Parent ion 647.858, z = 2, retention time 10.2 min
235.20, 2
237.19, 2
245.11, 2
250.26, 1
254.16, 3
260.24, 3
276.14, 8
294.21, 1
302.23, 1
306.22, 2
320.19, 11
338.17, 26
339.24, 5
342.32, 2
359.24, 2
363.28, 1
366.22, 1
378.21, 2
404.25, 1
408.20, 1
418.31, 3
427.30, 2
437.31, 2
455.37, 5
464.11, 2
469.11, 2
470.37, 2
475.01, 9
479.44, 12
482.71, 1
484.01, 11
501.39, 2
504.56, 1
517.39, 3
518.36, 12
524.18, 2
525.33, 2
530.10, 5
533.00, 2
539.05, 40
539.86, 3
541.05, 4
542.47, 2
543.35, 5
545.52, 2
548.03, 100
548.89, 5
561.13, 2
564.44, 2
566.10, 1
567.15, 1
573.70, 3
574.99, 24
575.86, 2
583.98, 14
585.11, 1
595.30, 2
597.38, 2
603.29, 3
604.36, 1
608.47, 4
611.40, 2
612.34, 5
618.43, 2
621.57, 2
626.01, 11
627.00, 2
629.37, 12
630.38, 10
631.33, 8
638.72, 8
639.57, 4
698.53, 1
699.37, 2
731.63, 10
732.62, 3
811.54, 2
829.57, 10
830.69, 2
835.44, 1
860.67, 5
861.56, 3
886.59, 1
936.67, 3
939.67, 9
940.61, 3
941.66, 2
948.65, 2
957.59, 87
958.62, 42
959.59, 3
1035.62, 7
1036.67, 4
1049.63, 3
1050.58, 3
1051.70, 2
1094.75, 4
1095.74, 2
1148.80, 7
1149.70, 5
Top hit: TVHPESREVLK
Reliability: 99%
Runners-up: -
Mods: none
Theoretical neutral mass: 1293.7041 Da
Share of listed intensity explained: 62%
Backbone bonds with an ion: 7 of 10
Source protein: Probable glycine dehydrogenase (decarboxylating) subunit 1 (gcvPA, P54376)
Residues: 163-173
Order taken from the database: T1-V2, S6-E8
Assigned peaks: 260.24: y2 +LK | 731.63: y6 | 860.67: y7 +E | 957.59: y8 +P | 479.44: y8^2 | 1094.75: y9 +H | 548.03: y9^2 | 338.17: b3 +TVH | 936.67: b8 | 1035.62: b9 +V | 518.36: b9^2 | 1148.80: b10 +L | 574.99: b10^2 | 939.67: y8-H2O | 539.05: y9-H2O^2 | 320.19: b3-H2O | 732.62: y6+i | 861.56: y7+i | 958.62: y8+i | 1036.67: b9+i | 1095.74: y9+i | 1149.70: b10+i

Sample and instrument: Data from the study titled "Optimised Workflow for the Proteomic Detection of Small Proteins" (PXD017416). The biological material was derived from Bacillus subtilis subsp. subtilis str. 168. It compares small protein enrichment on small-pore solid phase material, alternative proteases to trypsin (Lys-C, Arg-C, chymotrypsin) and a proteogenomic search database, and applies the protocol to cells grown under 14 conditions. Sample conditions: strain: 168 trp+; material: cells (intracellular proteins); extract: Lys-C digest; method: LTQ Orbitrap Elite, CID. Proteins were subjected to digestion with trypsin. For these spectra the fragmentation method was CID. Fragment m/z values are accurate only to about 0.5.